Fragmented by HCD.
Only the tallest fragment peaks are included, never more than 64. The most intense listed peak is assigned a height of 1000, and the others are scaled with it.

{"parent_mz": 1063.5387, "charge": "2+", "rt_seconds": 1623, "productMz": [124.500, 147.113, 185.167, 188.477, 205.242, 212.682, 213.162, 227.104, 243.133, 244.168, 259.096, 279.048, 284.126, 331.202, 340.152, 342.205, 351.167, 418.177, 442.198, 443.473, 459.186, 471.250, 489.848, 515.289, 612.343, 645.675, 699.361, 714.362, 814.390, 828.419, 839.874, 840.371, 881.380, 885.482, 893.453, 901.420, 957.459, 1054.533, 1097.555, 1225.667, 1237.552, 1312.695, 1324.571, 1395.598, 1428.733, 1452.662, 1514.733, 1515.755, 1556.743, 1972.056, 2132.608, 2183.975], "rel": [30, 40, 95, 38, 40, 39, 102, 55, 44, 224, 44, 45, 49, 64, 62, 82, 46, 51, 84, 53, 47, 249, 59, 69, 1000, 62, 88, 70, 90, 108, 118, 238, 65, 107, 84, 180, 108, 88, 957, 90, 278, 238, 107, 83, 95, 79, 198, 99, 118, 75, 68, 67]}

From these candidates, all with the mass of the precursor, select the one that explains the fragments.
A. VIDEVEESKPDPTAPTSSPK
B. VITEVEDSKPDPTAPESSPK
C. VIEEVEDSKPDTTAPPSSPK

The answer is C, VIEEVEDSKPDTTAPPSSPK. The number of matched b and y ions is 10 for A, 5 for B and 19 for C.

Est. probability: 99%
Annotated peaks:
  147.113 y1
  185.167 a2
  213.162 b2
  244.168 y2
  259.096 internal EE
  331.202 y3
  342.205 b3
  471.250 b4
  515.289 y5
  612.343 y6
  699.361 b6
  714.362 y14^2+
  814.390 b7
  828.419 y16^2+
  885.482 y9
  901.420 b8
  957.459 y18^2+
  1054.533 parent-18^2+
  1097.555 y11
  1225.667 y12
  1312.695 y13
  1514.733 b14
  1556.743 y15